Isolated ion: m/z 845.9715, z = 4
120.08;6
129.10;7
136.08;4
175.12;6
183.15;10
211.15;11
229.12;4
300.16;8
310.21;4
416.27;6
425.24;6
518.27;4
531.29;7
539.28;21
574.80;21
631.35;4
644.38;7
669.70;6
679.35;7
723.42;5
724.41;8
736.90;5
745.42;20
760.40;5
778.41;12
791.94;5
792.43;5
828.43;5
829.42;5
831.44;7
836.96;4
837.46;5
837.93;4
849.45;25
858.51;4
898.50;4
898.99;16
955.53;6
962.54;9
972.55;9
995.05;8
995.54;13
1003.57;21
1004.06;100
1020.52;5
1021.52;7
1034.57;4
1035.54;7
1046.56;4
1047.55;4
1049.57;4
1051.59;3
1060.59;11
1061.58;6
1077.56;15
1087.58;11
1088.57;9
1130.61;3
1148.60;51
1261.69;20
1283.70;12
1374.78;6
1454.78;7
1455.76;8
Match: EAVEHIVALDAILPIVNKGN(deam)PVDNLTIDQLR 60% or EAVEHIVALDAILPIVN(deam)KGNPVDNLTIDQLR 35%
The fragments leave the site open.
Taxon: Nitratidesulfovibrio vulgaris
Observed mass: 3379.857 Da
Fragment assignments (top candidate):
175.12  y(1)
183.15  int LP-CO
211.15  int LP
229.12  int VE
300.16  b(3)
310.21  int PIV
531.29  y(4)
539.28  b(10) 2+
574.80  b(11) 2+
631.35  b(12) 2+
644.38  y(5)
669.70  y(18) 3+
679.35  b(6)
745.42  y(6)
760.40  b(7)-H2O
778.41  b(7)
792.43  y(14) 2+
831.44  b(8)-H2O
849.45  b(8)
858.51  y(7)
898.99  y(16) 2+
955.53  y(17) 2+
962.54  b(9)
972.55  y(8)
995.05  y(18)-H2O 2+
995.54  y(18)-NH3 2+
1004.06  y(18) 2+
1049.57  a(10)
1051.59  y(19)-H2O 2+
1060.59  y(19) 2+
1077.56  b(10)
1087.58  y(9)
1148.60  b(11)
1261.69  b(12)
1283.70  y(11)
1374.78  b(13)
1455.76  y(13)

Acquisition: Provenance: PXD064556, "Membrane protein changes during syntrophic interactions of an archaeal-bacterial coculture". Organisms in this study: Nitratidesulfovibrio vulgaris str. Hildenborough and Methanococcus maripaludis S2. Recorded for this sample: material: whole cells; medium: CCMA medium, anaerobic, 37 °C; time: stationary phase. Protease used: trypsin. Spectra were acquired by HCD fragmentation; the instrument was Orbitrap Exploris 480.